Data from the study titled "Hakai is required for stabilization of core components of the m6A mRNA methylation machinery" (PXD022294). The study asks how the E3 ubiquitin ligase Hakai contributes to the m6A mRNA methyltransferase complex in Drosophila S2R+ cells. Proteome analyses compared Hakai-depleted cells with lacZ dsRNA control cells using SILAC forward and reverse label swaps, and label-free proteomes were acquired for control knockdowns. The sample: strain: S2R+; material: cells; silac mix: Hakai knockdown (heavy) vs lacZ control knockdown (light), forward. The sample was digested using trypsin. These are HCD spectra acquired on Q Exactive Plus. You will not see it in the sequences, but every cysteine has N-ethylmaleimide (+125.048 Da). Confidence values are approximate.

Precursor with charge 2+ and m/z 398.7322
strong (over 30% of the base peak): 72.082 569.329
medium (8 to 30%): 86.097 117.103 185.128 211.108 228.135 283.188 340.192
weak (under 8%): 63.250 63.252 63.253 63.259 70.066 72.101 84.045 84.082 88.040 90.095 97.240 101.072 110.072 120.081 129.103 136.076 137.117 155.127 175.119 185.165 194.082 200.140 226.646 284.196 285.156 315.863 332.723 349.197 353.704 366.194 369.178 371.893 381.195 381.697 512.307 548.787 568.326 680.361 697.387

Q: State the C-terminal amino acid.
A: R, arginine.

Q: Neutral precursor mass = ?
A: 795.450 Da. Working: subtract the proton mass 1.00728 from the m/z, then multiply by 2.

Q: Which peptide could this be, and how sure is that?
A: VQGDLVR(+10.01)
Chance of being right: 98%

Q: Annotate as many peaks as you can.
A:
72.082 imm. V
569.329 y5
86.097 imm. L/I
228.135 b2
340.192 y6-H2O^2
211.108 b2-NH3
185.128 y1
697.387 y6
680.361 y6-NH3
284.196 y2
349.197 y6^2
200.140 a2
84.045 imm. Q-NH3
512.307 y4
101.072 imm. Q
285.156 b3
88.040 imm. D

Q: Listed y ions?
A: y1, y2, y4, y5 and y6.

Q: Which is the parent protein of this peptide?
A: histidine--tRNA ligase (HisRS, Q8IQX8), residues 14 to 20.